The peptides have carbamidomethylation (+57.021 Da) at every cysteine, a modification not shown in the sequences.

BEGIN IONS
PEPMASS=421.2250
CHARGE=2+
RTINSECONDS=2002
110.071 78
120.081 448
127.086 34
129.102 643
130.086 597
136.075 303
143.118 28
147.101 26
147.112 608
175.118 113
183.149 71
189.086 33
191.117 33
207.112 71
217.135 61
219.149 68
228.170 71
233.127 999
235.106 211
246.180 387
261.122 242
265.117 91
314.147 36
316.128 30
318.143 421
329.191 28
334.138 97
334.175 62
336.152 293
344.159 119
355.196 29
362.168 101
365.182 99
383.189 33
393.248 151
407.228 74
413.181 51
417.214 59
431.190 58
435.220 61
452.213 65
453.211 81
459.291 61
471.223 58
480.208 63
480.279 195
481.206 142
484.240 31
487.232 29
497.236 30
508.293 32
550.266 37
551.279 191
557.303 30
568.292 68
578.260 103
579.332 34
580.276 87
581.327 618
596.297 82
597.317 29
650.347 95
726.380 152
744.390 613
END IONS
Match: PYTSFVK (0.99)
Modified residues: none; Elemental formula: C41H60N8O11; Theoretical neutral mass: 840.4382 Da; Bond coverage: 6 of 6; Protein's organism: Homo sapiens; Precursor neutral mass: 840.435 Da
Ions assigned: immonium F = 120.08, y1-18 = 129.10, y1-17 = 130.09, immonium Y = 136.08, y1 = 147.11, internal TS = 189.09, internal SF-28 = 207.11, y2-18 = 228.17, a2 = 233.13, internal SF = 235.11, y2 = 246.18, b2 = 261.12, internal YT = 265.12, internal TSF-18 = 318.14, a3 = 334.18, internal TSF = 336.15, b3-18 = 344.16, b3 = 362.17, y3 = 393.25, b4-18 = 431.19, internal TSFV = 435.22, y4 = 480.28, b5-18 = 578.26, y5 = 581.33, y6-18 = 726.38, y6 = 744.39

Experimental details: Sample from Homo sapiens. Fragmentation method: HCD.